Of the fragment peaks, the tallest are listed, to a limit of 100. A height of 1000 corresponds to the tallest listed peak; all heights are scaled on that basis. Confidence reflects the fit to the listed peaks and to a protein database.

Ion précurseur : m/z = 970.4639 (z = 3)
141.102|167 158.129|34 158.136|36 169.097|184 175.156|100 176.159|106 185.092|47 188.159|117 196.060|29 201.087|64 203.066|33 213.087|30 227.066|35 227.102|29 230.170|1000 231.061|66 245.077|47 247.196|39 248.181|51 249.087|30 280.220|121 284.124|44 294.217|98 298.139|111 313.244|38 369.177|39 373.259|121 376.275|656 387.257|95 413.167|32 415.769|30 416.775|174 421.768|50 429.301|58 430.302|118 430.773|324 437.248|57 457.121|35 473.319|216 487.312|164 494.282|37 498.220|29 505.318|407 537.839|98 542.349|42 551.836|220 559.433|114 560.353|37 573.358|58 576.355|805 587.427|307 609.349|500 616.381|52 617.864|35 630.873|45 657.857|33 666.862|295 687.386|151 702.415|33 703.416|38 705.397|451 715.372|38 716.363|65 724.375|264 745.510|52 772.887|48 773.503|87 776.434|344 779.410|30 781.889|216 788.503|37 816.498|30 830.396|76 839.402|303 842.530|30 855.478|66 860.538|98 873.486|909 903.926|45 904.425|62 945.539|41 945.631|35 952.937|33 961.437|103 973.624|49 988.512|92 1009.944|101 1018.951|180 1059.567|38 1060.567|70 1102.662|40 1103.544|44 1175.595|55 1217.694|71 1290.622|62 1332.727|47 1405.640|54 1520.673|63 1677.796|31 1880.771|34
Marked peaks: 230.170 (whole tag), 873.486 (y6), 576.355 (y3), 376.275 (y1), 609.349 (b6++), 705.397 (y4), 505.318 (y2), 776.434 (y5), 430.773 (b3++), 587.427 (b1), 839.402 (b10++), 666.862 (b7++), 724.375 (b8++), 551.836 (b5++), 781.889 (b9++), 169.097 (internal PA), 1018.951 (b13++), 141.102 (internal PA-CO), 487.312 (b4++), 687.386 (y4-H2O), 559.433 (a1), 298.139 (internal PAE), 961.437 (b12++), 1009.944 (b13-H2O++), 294.217 (b1++), 860.538 (b3), 387.257 (b2++), 988.512 (y7), 773.503 (b2), 830.396 (b10-H2O++), 1217.694 (b6), 231.061 (internal DD), 855.478 (y6-H2O), 201.087 (internal AE), 904.425 (b11++ iso1), 437.248 (y6++), 745.510 (a2), 421.768 (b3-H2O++), 973.624 (b4), 772.887 (b9-H2O++), 1332.727 (b7), 245.077 (internal ED), 185.092 (internal DP-CO), 903.926 (b11++), 1103.544 (y8), 284.124 (internal DPA), 1102.662 (b5), 369.177 (internal PAEA), 715.372 (b8-H2O++), 227.066 (internal ED-H2O), 945.631 (a4), 203.066 (internal DD-CO), 657.857 (b7-H2O++), 413.167 (internal DPAE), 1677.796 (b10), 213.087 (internal DP), 842.530 (b3-H2O), 498.220 (internal PAEAE)
Call: [+229.1629]-K[+229.1629]WSLEDDDDDEDDPAEAEK[+229.1629]
Confidence in the match: high, 99%
Modifications: a TMT 6/10/11-plex tag on the N-terminus, a TMT 6/10/11-plex tag on K1 and a TMT 6/10/11-plex tag on K19
Chemical formula: C115[13C]12H192N25[15N]3O49
Calculated monoisotopic mass: 2908.3707 Da
Precursor error: -0.3 ppm
Matched intensity: 80%
From protein: Probable ATP-dependent RNA helicase DDX46 (DDX46, Q7L014)
Organism: Homo sapiens
Neutral mass: 2908.370 Da
Order taken from the database: none

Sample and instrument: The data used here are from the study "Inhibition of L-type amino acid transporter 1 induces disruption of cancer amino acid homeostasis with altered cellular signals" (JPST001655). Origin (species): Homo sapiens. Sample conditions: material: biliary tract cancer cells; strain: KKU-100; time: 30 min; extract: Fe(III)-IMAC phosphopeptide enrichment. The digesting enzyme was trypsin. Instrument of acquisition: Q Exactive.